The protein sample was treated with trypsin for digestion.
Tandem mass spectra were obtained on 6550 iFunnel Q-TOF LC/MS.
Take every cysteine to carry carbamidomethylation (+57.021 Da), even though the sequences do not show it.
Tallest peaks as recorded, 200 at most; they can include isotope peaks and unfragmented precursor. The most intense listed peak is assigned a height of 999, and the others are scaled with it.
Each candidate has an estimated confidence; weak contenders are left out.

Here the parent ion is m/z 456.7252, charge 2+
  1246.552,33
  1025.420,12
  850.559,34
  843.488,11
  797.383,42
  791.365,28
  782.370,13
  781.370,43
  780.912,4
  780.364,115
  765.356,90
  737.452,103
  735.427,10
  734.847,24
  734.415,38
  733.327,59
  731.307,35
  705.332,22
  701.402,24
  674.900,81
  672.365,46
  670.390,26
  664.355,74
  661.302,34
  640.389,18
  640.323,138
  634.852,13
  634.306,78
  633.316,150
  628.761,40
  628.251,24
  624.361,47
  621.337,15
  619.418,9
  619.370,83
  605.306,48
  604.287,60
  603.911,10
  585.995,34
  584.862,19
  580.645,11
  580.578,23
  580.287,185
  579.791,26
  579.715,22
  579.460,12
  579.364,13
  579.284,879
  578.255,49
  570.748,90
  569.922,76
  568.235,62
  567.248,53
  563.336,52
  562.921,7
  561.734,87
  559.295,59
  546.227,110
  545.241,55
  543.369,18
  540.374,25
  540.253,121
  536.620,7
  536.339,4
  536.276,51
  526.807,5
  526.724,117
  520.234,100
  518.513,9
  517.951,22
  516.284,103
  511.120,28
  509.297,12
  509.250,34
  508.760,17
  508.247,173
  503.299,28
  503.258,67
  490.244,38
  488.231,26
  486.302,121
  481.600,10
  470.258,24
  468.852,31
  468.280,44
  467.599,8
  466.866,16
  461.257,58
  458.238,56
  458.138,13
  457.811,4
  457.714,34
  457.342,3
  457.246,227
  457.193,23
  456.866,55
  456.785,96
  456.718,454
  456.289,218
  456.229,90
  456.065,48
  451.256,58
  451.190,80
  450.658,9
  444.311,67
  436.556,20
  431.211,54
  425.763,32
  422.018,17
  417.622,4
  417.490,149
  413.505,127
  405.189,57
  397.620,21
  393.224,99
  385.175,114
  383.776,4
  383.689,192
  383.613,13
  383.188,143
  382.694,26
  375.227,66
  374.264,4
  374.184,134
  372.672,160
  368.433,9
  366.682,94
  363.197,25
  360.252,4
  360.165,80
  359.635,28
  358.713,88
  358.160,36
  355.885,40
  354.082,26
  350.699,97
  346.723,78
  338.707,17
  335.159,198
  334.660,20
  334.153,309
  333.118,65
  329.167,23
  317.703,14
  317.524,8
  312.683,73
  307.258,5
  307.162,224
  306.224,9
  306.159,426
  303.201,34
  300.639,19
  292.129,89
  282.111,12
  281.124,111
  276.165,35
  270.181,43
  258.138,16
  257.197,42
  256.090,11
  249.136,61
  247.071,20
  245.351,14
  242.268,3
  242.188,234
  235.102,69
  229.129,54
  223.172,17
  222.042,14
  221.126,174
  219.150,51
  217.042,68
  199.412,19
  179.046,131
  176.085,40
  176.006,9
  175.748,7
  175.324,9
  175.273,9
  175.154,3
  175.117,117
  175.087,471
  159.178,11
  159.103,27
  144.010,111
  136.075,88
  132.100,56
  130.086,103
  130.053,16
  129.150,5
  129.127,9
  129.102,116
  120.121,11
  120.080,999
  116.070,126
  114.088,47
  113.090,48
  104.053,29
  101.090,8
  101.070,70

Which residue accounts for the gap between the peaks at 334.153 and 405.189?
Measured gap 71.036 versus residue mass 71.037: a match to alanine (A).

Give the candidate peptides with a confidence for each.
FWAN[Deamidated]FAR
Estimated confidence: very likely, 90%

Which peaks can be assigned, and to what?
175.12 [y1], 393.22 [y3], 508.25 [y4], 579.28 [y5], 765.36 [y6], 383.19 [y6^2+], 334.15 [b2], 405.19 [b3], 229.13 [y2-NH3], 306.16 [a2], 456.72 [precursor^2+], 120.08 [imm F], 509.25 [y4 M+1]

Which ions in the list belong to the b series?
b2 and b3.

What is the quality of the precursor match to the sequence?
m/z (calc) = 456.7218; error = +7.5 ppm.

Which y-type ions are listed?
y1, y3, y4, y5 and y6.